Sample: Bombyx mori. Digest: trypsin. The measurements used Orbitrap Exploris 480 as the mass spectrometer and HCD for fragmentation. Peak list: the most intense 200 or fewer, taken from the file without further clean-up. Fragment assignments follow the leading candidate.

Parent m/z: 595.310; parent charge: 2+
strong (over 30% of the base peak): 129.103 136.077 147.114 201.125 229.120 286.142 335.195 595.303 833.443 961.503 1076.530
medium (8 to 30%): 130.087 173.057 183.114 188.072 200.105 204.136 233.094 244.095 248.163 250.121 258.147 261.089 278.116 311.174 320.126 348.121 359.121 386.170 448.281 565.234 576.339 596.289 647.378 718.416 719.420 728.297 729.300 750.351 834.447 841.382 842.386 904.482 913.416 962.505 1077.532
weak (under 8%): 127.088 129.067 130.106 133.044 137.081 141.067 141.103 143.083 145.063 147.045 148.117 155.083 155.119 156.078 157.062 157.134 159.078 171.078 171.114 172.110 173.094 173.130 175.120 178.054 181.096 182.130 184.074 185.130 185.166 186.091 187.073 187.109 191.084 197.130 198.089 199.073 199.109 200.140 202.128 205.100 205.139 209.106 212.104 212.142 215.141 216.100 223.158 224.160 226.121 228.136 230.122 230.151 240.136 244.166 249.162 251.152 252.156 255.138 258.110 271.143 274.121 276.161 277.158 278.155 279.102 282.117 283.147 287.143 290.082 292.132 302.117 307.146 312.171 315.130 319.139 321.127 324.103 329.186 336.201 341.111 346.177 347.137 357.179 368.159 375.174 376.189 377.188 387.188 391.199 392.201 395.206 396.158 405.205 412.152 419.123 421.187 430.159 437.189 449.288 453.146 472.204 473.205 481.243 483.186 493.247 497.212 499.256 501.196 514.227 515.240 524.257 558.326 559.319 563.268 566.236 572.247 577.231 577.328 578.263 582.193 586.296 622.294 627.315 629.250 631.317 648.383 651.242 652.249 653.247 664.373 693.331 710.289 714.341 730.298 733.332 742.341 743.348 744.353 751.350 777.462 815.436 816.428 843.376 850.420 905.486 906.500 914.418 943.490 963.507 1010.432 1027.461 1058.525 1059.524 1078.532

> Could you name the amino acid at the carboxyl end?
Residue: lysine (K).

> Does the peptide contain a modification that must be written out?
No, nothing to report.

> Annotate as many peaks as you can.
129.07 int. GA, 129.10 y1-H2O, 130.09 y1-NH3, 130.11 y1-H2O M+1, 143.08 int. AA, 145.06 int. DG-CO, 147.11 y1, 148.12 y1 M+1, 159.08 int. AD-CO, 172.11 int. AQ-CO, 173.06 int. DG, 187.07 int. AD, 200.11 int. AQ, 201.13 a2, 202.13 a2 M+1, 229.12 b2, 230.12 b2 M+1, 230.15 y2-H2O, 244.10 int. DGA, 248.16 y2, 258.11 int. ADA, 258.15 a3, 271.14 int. AAQ, 286.14 b3, 287.14 b3 M+1, 315.13 int. GADA, 329.19 a4, 335.20 y3, 336.20 y3 M+1, 357.18 b4, 359.12 int. DGAD, 386.17 int. DAAQ, 448.28 y4, 449.29 y4 M+1, 472.20 b5, 558.33 y5-H2O, 559.32 y5-NH3, 576.34 y5, 647.38 y6, 648.38 y6 M+1, 718.42 y7, 719.42 y7 M+1, 742.34 b8, 743.35 b8 M+1, 744.35 b8 M+2, 815.44 y8-H2O, 833.44 y8, 834.45 y8 M+1, 904.48 y9, 905.49 y9 M+1, 943.49 y10-H2O, 961.50 y10, 962.51 y10 M+1, 963.51 y10 M+2, 1058.53 y11-H2O, 1059.52 y11-H2O M+1, 1076.53 y11, 1077.53 y11 M+1, 1078.53 y11 M+2

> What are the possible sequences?
IDGADAAQISTK (0.99)
Apparently also in the isolation window: YNYGAETNMK, 2+, precursor 595.76. Ions: 278.12 b2, 278.16 y2, 392.20 y3, 493.25 y4, 622.29 y5, 693.33 y6, 750.35 y7, 913.42 y8, 1027.46 y9